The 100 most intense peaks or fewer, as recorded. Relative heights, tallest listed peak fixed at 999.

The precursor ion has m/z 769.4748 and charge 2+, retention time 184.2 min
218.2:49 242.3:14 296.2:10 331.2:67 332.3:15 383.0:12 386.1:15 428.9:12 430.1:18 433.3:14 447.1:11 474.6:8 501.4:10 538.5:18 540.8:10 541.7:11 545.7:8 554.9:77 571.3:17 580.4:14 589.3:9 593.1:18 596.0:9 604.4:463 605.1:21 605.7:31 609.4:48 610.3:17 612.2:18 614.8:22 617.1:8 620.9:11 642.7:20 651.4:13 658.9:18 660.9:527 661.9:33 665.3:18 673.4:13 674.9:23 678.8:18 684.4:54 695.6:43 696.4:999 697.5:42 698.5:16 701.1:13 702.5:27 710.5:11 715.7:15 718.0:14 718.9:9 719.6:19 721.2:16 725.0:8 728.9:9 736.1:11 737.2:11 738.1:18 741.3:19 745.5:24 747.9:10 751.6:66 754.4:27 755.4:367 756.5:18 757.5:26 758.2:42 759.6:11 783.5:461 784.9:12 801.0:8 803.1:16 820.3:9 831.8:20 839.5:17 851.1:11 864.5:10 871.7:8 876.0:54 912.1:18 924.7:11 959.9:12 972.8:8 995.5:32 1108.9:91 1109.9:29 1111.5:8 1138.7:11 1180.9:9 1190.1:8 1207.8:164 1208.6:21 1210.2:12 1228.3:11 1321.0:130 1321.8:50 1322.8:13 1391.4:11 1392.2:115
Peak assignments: 218.2 is y2 | 331.2 is y3 | 755.4 is y7 | 684.4 is b4 | 783.5 is b5 | 995.5 is b7 | 1108.9 is b8 | 1207.8 is b9 | 1321.0 is b10 | 1392.2 is b11 | 756.5 is y7 isotope | 1109.9 is b8 isotope
Call: (+229.16)-LVELVPDLVLAQ
Confidence in the match: near certain
Competing matches: n/a
Formula: C69[13C]4H125N14[15N]O20; Backbone bonds with an ion: 7 of 11; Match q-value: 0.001; From protein: Cullin-associated NEDD8-dissociated protein 1 (PAPYR_1660, A0ABQ8UUC3); Measured neutral mass: 1536.935 Da; Cleavage: one end was not made by the enzyme

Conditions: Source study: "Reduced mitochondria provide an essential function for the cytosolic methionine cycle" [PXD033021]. Material from Paratrimastix pyriformis was analysed. Cleavage enzyme: trypsin. Fragmentation was carried out by CID, with Orbitrap Fusion as the instrument. Fragment m/z values are accurate only to about 0.5.